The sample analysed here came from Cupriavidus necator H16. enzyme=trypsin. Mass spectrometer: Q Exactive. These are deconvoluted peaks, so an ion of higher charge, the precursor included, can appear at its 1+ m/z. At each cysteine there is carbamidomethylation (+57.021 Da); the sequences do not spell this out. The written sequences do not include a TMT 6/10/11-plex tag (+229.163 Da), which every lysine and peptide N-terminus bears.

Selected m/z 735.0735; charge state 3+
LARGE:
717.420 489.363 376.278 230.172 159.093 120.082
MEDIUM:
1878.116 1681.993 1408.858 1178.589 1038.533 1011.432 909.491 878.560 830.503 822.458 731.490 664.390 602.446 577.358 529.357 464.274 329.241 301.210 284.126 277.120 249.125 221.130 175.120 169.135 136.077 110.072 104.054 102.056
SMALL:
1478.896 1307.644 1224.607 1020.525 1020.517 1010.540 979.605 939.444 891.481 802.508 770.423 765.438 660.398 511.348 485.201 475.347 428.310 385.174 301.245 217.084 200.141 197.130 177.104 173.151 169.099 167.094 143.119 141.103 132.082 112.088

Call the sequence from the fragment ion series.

For precursor m/z 735.0735 and charge 3+: neutral mass 2202.199 Da.

y-ion ladder, read starting at the C-terminus, from H2O plus a proton (19.018):
y1 376.278: +357.260 = K(+229.16)
y2 489.363: +113.085 = L/I
y3 602.446: +113.083 = L/I
y4 731.490: +129.044 = E
y5 878.560: +147.070 = F
y6 979.605: +101.045 = T
Going from the last y ion to the whole peptide (MH+): 1223.60 = a gap, not read here

b-ion ladder, read starting at the N-terminus, from a single proton (1.007):
b1 301.210: +300.203 = A with the terminal +229.16
b2 464.274: +163.064 = Y
b3 577.358: +113.084 = L/I
b4 664.390: +87.032 = S
b5 765.438: +101.048 = T
b6 822.458: +57.020 = G
b7 909.491: +87.033 = S
b8 1038.533: +129.042 = E
b9 1224.607: +186.074 = W

This spectrum was matched to AYLSTGSEWTFELIK, which has a computed mass of 2202.198 Da. The masses do not tell L from I, so that choice is not read from the ladders.

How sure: 99%
Fragment ions: y1 376.28 | y2 489.36 | y3 602.45 | y4 731.49 | y5 878.56 | y6 979.61 | y11++ 770.42 | b1 301.21 | b2 464.27 | b3 577.36 | b4 664.39 | b5 765.44 | b6 822.46 | b7 909.49 | b8 1038.53 | b9 1224.61 | b7-H2O 891.48 | b8-H2O 1020.52 | b10-H2O 1307.64 | a8 1010.54 | SE internal 217.08 | TF-CO internal 221.13 | TF internal 249.13 | FE internal 277.12 | imm(E) 102.06 | imm(F) 120.08 | imm(Y) 136.08 | imm(W) 159.09 | whole tag 230.17